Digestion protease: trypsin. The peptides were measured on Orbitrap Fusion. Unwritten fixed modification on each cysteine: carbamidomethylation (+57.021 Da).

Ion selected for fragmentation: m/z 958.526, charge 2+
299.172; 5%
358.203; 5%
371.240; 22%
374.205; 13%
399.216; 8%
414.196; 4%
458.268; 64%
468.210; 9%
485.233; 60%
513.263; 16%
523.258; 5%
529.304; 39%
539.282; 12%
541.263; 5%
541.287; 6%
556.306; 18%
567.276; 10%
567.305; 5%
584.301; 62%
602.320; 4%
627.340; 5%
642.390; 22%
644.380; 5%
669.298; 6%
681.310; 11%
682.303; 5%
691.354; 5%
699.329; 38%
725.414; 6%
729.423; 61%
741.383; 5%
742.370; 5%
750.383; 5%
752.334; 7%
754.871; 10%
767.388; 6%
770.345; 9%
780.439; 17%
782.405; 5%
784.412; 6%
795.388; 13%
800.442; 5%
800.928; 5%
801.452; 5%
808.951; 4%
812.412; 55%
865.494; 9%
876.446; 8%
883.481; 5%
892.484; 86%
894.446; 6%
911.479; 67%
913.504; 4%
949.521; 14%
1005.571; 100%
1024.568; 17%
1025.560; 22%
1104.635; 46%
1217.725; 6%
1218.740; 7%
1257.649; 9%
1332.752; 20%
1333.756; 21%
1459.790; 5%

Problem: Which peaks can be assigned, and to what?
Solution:
y3 371.24
y4 458.27
y5 529.30
y6 642.39
y7 729.42
y8 892.48
y9 1005.57
y10 1104.64
y11 1217.73
y12 1332.75
y14 2+ 780.44
y15 2+ 808.95
y16 2+ 865.49
b5 485.23
b6 584.30
b7 699.33
b8 812.41
b9 911.48
b10 1024.57
y15-NH3 2+ 800.44
b5-NH3 468.21
b6-NH3 567.28
b7-H2O 681.31
b7-NH3 682.30
b8-NH3 795.39
b9-NH3 894.45
a6 556.31
a8 784.41
a9 883.48
precursor-H2O 2+ 949.52
internal LGQ 299.17
internal DLGQ 414.20
y12 13C 1333.76

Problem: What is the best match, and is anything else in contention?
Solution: ADLGQVDLVIYSLASPVR
Match confidence: 0.99
Alternatives: nothing close

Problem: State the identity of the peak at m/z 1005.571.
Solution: Ion: y9. m/z: 1005.571. Corresponds to the last 9 residues (IYSLASPVR), charge 1+.